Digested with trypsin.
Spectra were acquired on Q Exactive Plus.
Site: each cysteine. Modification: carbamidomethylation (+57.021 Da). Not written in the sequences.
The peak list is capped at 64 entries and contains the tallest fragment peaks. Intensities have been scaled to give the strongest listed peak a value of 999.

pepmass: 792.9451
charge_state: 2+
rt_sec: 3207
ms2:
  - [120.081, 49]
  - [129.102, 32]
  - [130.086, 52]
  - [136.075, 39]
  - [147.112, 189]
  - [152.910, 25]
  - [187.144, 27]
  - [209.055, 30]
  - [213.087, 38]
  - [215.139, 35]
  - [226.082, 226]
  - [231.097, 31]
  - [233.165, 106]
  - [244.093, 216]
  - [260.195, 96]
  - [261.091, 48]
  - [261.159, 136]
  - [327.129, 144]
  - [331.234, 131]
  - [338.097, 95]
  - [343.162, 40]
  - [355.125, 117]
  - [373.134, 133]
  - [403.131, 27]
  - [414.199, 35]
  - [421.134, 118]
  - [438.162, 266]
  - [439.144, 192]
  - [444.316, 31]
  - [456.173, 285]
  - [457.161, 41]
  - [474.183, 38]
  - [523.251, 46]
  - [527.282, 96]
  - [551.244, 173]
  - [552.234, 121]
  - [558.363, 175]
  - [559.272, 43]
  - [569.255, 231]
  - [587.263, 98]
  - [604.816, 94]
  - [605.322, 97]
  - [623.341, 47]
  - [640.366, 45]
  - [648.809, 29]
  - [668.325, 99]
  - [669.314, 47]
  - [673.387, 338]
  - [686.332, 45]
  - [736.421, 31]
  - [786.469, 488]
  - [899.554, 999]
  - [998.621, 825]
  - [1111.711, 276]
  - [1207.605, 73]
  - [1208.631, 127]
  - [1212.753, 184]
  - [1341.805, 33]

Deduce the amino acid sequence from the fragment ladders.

Precursor m/z 792.9451, charge 2+, neutral mass 1583.876 Da.

y-ion ladder, read starting at the C-terminus, from H2O plus a proton (19.018):
y1 147.112: +128.094 = K
y2 260.195: +113.083 = L/I
y3 331.234: +71.039 = A
y4 444.316: +113.082 = L/I
y5 558.363: +114.047 = N
y6 673.387: +115.024 = D
y7 786.469: +113.082 = L/I
y8 899.554: +113.085 = L/I
y9 998.621: +99.067 = V
y10 1111.711: +113.090 = L/I
y11 1212.753: +101.042 = T
y12 1341.805: +129.052 = E
MH+ exceeds the last y ion by 243.08, corresponding to a gap consistent with D + Q, or E + N

Take a proton (1.007) as the start and read the b series from the N-terminus:
b2 244.093: +243.086 = a gap consistent with D + Q, or E + N, or G + W
b3 373.134: +129.041 = E
b4 474.183: +101.049 = T
b5 587.263: +113.080 = L/I
b6 686.332: +99.069 = V

So far the sequence reads {243.086}ETLVLLDNLALK, with masses in place of the unread parts. I and L are not distinguished.

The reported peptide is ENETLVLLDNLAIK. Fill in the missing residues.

The gap of 243.086 is EN, calculated 243.086.
Its calculated mass is 1583.877 Da, and the precursor gives 1583.876.

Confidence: 99%
Identified fragments:
129.102	y1-H2O
130.086	y1-NH3
147.112	y1
187.144	internal TL-CO
213.087	internal ET-H2O
215.139	internal TL
226.082	b2-H2O
231.097	internal ET
244.093	b2
260.195	y2
331.234	y3
343.162	internal LDN
355.125	b3-H2O
373.134	b3
414.199	internal DNLA
444.316	y4
456.173	b4-H2O
457.161	b4-NH3
474.183	b4
558.363	y5
559.272	a5
569.255	b5-H2O
587.263	b5
668.325	b6-H2O
669.314	b6-NH3
673.387	y6
686.332	b6
786.469	y7
899.554	y8
998.621	y9
1111.711	y10
1212.753	y11
1341.805	y12